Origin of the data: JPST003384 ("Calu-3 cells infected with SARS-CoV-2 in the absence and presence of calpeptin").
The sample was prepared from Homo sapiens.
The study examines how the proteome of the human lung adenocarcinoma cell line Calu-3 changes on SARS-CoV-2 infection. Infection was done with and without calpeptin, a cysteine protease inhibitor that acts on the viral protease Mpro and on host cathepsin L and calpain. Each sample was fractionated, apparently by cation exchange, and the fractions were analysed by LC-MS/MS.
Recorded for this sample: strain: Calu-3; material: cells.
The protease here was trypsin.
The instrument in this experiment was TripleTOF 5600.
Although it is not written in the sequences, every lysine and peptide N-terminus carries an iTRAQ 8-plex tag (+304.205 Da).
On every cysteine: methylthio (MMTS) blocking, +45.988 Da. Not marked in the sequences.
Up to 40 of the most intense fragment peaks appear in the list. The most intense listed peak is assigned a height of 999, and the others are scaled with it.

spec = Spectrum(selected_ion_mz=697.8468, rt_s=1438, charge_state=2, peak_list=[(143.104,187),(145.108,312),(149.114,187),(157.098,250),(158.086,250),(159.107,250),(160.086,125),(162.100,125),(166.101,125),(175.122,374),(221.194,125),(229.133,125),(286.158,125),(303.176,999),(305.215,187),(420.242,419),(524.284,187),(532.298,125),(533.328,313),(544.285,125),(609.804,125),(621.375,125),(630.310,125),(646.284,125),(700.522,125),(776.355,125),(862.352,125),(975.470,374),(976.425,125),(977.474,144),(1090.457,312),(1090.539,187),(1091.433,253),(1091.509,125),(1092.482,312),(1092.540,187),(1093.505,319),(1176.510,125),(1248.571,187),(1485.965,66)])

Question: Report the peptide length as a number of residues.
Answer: The peptide is 9 residues long.

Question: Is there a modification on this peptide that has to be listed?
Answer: No modifications to list.

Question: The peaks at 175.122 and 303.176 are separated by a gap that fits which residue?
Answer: Subtraction gives 128.054, which matches the residue mass of glutamine (Q) (128.059).

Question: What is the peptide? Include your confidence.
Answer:
* DLSENNDQR - 99%

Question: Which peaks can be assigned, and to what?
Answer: y1 175.122 | y2 303.176 | y5 646.284 | y7 862.352 | b1 420.242 | b2 533.328 | b6 977.474